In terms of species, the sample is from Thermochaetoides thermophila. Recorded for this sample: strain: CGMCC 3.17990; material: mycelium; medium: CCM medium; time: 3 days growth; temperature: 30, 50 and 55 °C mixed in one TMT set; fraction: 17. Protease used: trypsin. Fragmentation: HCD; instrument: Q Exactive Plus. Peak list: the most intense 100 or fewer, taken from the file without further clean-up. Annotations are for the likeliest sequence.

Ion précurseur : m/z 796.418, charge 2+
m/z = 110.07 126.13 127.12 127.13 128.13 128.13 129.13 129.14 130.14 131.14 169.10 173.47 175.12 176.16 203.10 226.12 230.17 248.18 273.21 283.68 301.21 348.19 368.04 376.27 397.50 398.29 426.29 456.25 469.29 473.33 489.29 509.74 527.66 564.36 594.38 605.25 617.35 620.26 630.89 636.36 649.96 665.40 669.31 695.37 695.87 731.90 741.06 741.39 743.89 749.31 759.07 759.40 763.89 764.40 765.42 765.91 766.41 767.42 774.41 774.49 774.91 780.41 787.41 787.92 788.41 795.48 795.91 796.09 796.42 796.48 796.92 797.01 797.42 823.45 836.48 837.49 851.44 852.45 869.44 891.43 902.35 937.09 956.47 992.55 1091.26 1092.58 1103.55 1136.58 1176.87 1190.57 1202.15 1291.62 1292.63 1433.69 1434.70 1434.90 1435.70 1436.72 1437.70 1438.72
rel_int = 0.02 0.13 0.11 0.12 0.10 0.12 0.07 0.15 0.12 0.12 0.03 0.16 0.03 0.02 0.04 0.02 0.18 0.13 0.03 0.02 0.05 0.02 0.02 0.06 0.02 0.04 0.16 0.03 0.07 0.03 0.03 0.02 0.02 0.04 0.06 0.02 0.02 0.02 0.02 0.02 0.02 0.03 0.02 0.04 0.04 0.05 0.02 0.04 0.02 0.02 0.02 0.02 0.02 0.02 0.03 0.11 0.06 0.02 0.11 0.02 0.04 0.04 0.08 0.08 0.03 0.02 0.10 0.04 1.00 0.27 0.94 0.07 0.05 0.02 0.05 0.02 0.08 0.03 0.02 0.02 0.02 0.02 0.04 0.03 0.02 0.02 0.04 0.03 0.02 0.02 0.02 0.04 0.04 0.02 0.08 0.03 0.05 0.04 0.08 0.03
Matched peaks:
126.13: tag reporter
127.12: tag reporter
127.13: tag reporter
128.13: tag reporter
128.13: tag reporter
129.13: tag reporter
129.14: tag reporter
130.14: tag reporter
131.14: tag reporter
203.10: y2
226.12: int(GAP)
230.17: cleaved tag
273.21: a1
301.21: b1
456.25: y4
489.29: b3
636.36: b4
695.37: b12²⁺
695.87: b12²⁺ isotope
741.39: y7
743.89: b13²⁺
780.41: b6
787.41: precursor-H2O²⁺
787.92: precursor-H2O²⁺ isotope
788.41: precursor-H2O²⁺ 2nd isotope
796.42: precursor²⁺
796.92: precursor²⁺ isotope
797.42: precursor²⁺ 2nd isotope
823.45: a7
851.44: b7
852.45: b7 isotope
869.44: y9
956.47: y10
1103.55: y11
1136.58: b10
1190.57: y12
1291.62: y13
1292.63: y13 isotope
Ranked matches:
  (+229.16)-ATSFSGAPSTPRPS (prob. 0.99)
Calculated monoisotopic mass: 1590.8205 Da
Bonds covered: 10 of 13
Observed mass: 1590.821 Da